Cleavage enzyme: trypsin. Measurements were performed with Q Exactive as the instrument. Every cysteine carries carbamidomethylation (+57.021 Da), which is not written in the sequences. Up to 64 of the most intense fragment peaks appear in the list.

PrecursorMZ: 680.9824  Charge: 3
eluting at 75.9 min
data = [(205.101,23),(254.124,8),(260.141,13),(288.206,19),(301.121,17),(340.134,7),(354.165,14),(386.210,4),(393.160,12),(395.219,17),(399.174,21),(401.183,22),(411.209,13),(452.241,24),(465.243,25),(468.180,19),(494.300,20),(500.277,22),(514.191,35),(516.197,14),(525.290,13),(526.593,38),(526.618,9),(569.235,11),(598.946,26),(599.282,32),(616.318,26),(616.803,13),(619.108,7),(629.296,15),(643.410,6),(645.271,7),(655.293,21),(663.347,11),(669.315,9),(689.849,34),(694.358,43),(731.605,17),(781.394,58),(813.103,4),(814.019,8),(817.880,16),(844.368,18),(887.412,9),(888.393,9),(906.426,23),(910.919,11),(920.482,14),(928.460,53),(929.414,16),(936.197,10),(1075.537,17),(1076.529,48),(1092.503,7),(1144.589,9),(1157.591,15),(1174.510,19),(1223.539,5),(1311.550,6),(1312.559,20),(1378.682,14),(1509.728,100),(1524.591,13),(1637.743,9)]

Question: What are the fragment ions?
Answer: [(288.206, "y2"), (500.277, "y4"), (694.358, "y6"), (781.394, "y7"), (928.460, "y8"), (1075.537, "y9"), (616.318, "y11²⁺"), (1378.682, "y12"), (689.849, "y12²⁺"), (1509.728, "y13"), (386.210, "y3-NH3"), (1157.591, "y10-NH3"), (399.174, "b3-H2O"), (514.191, "b4-H2O")]

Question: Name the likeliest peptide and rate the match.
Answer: ETWDMFGVFFSGHPDLR (confidence 99%)

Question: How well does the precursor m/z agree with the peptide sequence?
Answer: The m/z should be 680.9806 in theory, so the error is +2.6 ppm.

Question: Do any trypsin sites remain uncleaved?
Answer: None.